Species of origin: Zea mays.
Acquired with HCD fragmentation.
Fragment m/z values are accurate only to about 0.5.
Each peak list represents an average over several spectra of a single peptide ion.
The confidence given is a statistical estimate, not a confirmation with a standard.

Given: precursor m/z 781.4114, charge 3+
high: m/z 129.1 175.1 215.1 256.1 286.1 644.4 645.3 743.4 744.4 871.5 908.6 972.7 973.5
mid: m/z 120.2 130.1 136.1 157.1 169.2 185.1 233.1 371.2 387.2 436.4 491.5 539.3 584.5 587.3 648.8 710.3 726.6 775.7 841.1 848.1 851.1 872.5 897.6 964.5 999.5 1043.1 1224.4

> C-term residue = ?
Arginine (R)

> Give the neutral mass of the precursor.
2341.212 Da, which is the difference m/z − 1.00728 multiplied by 3.

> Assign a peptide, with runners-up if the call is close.
VDAIKDTLENDEQKVGAEIVR - secure, 99%

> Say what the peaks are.
157.1 y1-H2O, 175.1 y1, 215.1 b2, 256.1 y2-H2O, 286.1 b3, 371.2 a4 or y10-H2O+++, 387.2 y3, 436.4 y8++, 587.3 y5, 644.4 y6, 645.3 y6 iso1, 648.8 y17+++, 710.3 y19+++, 743.4 y7, 744.4 y7 iso1, 775.7 precursor-H2O+++, 841.1 b15-H2O++, 851.1 y15++, 871.5 y8, 872.5 y8 iso1, 908.6 y16++, 972.7 y17++, 999.5 y9

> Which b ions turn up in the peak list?
b2 and b3.

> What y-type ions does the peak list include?
y1, y3, y5, y6, y7, y8, y9, y15, y16, y17 and y19.

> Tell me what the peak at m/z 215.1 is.
The peak at m/z 215.1 is b2: the first 2 residues (VD), charge 1+.